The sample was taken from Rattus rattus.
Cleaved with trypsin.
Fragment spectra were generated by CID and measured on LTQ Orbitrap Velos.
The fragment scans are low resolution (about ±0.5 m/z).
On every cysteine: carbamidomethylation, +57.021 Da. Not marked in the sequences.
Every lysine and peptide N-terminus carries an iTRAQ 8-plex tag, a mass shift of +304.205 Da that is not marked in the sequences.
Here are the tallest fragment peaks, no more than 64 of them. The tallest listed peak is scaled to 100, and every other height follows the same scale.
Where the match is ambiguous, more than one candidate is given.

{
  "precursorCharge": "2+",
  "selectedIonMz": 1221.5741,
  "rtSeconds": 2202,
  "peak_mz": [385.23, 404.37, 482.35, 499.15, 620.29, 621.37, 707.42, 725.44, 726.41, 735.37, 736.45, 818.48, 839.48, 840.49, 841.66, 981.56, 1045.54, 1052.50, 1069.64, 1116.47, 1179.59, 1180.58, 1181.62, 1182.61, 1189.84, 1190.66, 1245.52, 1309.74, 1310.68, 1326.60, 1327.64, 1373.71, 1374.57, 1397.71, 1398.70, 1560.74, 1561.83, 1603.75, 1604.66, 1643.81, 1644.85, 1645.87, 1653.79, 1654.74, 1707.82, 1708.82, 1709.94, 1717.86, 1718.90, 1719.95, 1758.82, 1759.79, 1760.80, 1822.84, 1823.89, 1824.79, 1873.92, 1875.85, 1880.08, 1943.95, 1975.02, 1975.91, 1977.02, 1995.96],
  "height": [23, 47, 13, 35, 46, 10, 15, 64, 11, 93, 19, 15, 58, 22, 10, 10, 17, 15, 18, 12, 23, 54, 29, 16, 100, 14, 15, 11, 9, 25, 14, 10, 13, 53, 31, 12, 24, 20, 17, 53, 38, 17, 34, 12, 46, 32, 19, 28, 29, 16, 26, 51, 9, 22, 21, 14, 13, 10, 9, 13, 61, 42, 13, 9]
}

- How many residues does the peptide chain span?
  Its length is 18 residues.

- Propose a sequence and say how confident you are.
  VTDDM[+15.9949]YAEQTENPENPLR
Conf.: confident, 99%

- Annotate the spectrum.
  735.37 = b4, 725.44 = y6, 839.48 = y7, 1180.58 = y10-NH3, 1397.71 = y12, 404.37 = b1, 1707.82 = y14, 620.29 = b3, 499.15 = y4, 1708.82 = y14 13C, 1398.70 = y12 13C, 1718.90 = b12 13C, 1181.62 = y10-NH3 13C, 1717.86 = b12, 1326.60 = y11, 1179.59 = y10-H2O, 385.23 = y3, 840.49 = y7 13C, 1822.84 = y15, 1823.89 = y15 13C, 1603.75 = b11, 736.45 = b4 13C, 1069.64 = y9, 1045.54 = b6, 1604.66 = b11 13C, 1245.52 = b8, 1052.50 = y9-NH3, 707.42 = a4 or y6-H2O, 1327.64 = y11 13C, 1943.95 = b14, 482.35 = y4-NH3, 1560.74 = y13, 1116.47 = b7, 726.41 = y6 13C, 621.37 = b3 13C, 1373.71 = b9

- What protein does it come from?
  Glutamine-rich 1 (Qrich1, A0A8I6AW46, Rattus norvegicus), residues 684 to 701.

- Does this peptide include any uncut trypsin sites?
  Missed cleavages: none.